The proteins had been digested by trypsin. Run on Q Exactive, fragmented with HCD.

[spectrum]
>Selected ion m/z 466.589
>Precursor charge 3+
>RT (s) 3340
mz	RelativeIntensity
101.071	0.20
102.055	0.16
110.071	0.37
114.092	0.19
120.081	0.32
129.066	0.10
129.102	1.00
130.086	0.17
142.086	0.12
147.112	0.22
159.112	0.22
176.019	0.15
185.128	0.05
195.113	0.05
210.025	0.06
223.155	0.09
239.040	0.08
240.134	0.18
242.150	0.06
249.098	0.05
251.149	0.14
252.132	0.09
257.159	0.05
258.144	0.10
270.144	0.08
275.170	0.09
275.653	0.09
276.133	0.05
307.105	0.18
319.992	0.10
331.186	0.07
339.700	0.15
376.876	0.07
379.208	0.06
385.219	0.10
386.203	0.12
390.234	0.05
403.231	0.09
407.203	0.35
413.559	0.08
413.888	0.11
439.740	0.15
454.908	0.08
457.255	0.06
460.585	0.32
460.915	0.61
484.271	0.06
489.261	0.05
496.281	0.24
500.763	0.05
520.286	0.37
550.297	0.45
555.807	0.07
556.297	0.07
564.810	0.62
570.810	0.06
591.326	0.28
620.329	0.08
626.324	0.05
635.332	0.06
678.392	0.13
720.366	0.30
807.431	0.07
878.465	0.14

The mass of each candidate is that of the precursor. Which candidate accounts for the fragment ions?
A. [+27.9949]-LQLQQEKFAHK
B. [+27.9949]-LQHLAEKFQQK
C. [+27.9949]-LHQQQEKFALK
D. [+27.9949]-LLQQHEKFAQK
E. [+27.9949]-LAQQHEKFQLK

Answer: B
Counting the matched b and y ions gives 5 for A, 19 for B, 5 for C, 4 for D and 3 for E.

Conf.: 85%
Peak identities:
147.112 y1
275.170 y2
403.231 y3
550.297 y4
275.653 y4^2
678.392 y5
339.700 y5^2
807.431 y6
878.465 y7
439.740 y7^2
496.281 y8^2
564.810 y9^2
376.876 y9^3
142.086 b1
270.144 b2
407.203 b3
520.286 b4
591.326 b5
720.366 b6
626.324 b10^2
129.102 y1-H2O
130.086 y1-NH3
257.159 y2-H2O
258.144 y2-NH3
385.219 y3-H2O
386.203 y3-NH3
331.186 y5-NH3^2
555.807 y9-H2O^2
556.297 y9-NH3^2
620.329 y10-NH3^2
252.132 b2-H2O
489.261 b8-H2O^2
114.092 a1
242.150 a2
379.208 a3
460.585 parent-H2O^3
460.915 parent-NH3^3
185.128 int LA
223.155 int HL-CO
251.149 int HL
276.133 int FQ
101.071 immonium Q
102.055 immonium E
110.071 immonium H
120.081 immonium F